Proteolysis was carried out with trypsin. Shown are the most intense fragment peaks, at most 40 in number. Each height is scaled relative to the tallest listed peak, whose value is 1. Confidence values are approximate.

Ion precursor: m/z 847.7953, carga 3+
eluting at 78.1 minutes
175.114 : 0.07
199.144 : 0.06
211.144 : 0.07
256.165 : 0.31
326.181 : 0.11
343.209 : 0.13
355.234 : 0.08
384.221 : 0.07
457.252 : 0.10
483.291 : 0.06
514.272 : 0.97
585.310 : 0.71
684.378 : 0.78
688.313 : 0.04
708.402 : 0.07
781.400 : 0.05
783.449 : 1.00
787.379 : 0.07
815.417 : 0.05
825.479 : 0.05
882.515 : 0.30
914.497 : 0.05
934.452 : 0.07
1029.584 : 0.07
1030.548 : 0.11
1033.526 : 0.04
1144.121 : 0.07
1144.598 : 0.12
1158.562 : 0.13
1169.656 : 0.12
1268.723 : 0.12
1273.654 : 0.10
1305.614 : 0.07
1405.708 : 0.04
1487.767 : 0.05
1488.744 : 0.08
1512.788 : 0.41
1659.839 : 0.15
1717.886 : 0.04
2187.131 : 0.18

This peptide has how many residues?
26 amino acid residues.

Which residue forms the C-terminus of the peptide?
Residue: arginine (R).

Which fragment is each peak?
343.209 y3 +PAR
457.252 y4 +N
514.272 y5 +G
585.310 y6 +A
684.378 y7 +V
783.449 y8 +V
882.515 y9 +V
1029.584 y10 +F
1273.654 y12 +ED
2187.131 y22
256.165 b3 +GVV
355.234 b4 +V
483.291 b6 +GA
825.479 b10
1169.656 b13 +TKD
1268.723 b14 +V
1512.788 b16 +ED
326.181 y3-NH3
708.402 b9-H2O
199.144 internal VV

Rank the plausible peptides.
GVVVGAGSVVTKDVEDFVVVAGNPAR
Est. probability: 99%

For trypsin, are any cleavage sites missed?
1; cleavage was missed after K12.

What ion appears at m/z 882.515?
The peak at m/z 882.515 is the ion y9, which here means the last 9 residues (VVVAGNPAR), charge 1+.